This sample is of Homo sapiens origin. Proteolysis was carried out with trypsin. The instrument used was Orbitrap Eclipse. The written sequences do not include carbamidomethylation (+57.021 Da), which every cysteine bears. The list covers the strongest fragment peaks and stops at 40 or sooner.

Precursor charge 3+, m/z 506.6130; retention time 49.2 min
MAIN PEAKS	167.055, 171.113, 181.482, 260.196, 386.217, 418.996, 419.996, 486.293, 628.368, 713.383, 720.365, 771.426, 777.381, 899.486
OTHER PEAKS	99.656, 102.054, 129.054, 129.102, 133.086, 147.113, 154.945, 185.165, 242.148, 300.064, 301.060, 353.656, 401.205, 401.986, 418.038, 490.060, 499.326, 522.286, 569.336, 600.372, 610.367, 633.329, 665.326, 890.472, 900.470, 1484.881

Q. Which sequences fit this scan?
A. KVIASELGSM(+15.99)PELK
Match confidence: near certain
Alternative assignments: none

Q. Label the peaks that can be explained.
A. y1 147.11, y2 260.20, y4 486.29, y5 633.33, y6 720.37, y7 777.38, y8 890.47, b5 499.33, b6 628.37, y1-H2O 129.10, y7-CH4SO 713.38, a6 600.37, internal-IASE 401.21, imm(E) 102.05